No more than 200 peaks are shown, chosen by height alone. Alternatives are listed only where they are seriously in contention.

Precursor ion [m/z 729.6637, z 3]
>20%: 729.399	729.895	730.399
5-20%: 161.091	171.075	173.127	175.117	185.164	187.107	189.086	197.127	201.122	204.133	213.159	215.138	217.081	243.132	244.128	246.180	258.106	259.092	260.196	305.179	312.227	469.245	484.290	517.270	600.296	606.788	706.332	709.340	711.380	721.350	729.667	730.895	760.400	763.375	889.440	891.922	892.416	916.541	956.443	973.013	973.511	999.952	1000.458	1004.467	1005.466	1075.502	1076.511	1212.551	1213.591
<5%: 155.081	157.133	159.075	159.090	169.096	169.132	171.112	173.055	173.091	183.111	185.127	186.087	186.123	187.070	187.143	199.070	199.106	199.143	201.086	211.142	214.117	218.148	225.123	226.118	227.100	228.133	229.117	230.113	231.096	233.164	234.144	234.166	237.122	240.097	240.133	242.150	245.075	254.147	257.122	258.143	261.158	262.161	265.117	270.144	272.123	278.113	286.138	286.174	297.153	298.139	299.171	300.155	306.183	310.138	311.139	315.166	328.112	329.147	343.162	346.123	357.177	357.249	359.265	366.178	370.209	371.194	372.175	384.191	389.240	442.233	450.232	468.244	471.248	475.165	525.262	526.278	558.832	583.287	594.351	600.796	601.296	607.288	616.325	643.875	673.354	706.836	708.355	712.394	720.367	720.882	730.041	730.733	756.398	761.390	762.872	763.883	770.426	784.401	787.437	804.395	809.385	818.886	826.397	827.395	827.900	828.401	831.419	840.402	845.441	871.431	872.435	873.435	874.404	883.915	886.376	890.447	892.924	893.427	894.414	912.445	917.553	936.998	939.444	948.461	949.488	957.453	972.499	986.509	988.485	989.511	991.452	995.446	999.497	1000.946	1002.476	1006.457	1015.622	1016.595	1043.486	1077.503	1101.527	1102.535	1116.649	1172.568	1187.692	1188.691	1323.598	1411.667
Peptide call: TSSEEELAQHAN[Deamidated]EGWQEIK, probability 98%
Modifications: deamidation on N12 | Error: -3.2 ppm | Bond coverage: 12 of 18 | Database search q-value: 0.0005 | Stretches of unproven order: T1-S2, A8-Q9, G14-Q16, I18-K19
Annotation:
159.09,immonium W
161.09,a2
171.08,b2-H2O
189.09,b2
258.11,b3-H2O
260.20,y2
328.11,internal SEE-H2O
346.12,internal SEE
371.19,internal QEI
372.18,internal EEL
389.24,y3
475.17,internal SEEE
606.79,y10^2
607.29,y10^2 M+1
706.33,y12^2
706.84,y12^2 M+1
729.67,precursor^3
760.40,y6
762.87,y13^2
763.38,y13^2 M+1
763.88,y13^2 M+2
818.89,y14-NH3^2
871.43,y7-H2O
872.44,y7-H2O M+1
889.44,y7
890.45,y7 M+1
891.92,y15^2
892.42,y15^2 M+1
892.92,y15^2 M+2
893.43,y15^2 M+3
956.44,y16^2
991.45,y17-NH3^2
999.95,y17^2
1000.46,y17^2 M+1
1004.47,y8
1005.47,y8 M+1
1075.50,y9
1076.51,y9 M+1
1212.55,y10
1323.60,y11-NH3
1411.67,y12

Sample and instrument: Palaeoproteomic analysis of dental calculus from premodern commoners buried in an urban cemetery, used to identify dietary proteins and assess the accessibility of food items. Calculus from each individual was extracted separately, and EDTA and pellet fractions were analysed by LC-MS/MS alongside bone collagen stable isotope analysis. The sample: organism: Homo sapiens; material: dental calculus (archaeological). Proteins were proteolysed with trypsin. The measurements used Q Exactive Plus as the mass spectrometer and HCD for fragmentation.